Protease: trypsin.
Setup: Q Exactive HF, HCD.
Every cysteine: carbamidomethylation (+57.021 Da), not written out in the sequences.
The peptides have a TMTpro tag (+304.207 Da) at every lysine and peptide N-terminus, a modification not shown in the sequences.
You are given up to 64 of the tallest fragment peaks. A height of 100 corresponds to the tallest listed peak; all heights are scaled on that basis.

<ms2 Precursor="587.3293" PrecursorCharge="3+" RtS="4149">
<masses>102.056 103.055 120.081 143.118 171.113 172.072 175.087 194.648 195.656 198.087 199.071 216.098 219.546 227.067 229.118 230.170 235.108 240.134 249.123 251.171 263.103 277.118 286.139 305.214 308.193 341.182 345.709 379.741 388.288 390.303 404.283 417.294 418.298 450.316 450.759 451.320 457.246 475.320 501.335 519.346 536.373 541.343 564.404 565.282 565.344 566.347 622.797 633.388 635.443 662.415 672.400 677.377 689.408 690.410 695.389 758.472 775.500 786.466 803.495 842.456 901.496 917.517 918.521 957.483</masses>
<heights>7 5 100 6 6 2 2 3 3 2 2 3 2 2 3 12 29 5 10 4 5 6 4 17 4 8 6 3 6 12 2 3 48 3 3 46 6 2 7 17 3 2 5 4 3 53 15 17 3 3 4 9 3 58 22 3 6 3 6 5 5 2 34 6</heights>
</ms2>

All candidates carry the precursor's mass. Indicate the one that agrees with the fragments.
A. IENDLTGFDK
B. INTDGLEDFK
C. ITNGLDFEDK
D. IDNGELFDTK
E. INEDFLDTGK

C fits best. Matched b and y ion counts: 3 for A, 5 for B, 11 for C, 2 for D and 2 for E.

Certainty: almost certain
Fragment ions: 102.056 -> imm. E | 120.081 -> imm. F | 143.118 -> int. GL-CO | 171.113 -> int. GL | 172.072 -> int. NG | 198.087 -> int. TN-H2O | 216.098 -> int. TN | 229.118 -> int. LD | 235.108 -> int. DF-CO | 249.123 -> int. FE-CO | 263.103 -> int. DF | 277.118 -> int. FE | 286.139 -> int. GLD | 305.214 -> cleaved tag | 390.303 -> a1 | 418.298 -> b1 | 451.320 -> y1 | 501.335 -> b2-H2O | 519.346 -> b2 | 566.347 -> y2 | 633.388 -> b3 | 662.415 -> a4 | 672.400 -> b4-H2O | 677.377 -> y3-H2O | 690.410 -> b4 | 695.389 -> y3 | 775.500 -> a5 | 786.466 -> b5-NH3 | 803.495 -> b5 | 842.456 -> y4 | 901.496 -> b6-NH3 | 918.521 -> b6 | 957.483 -> y5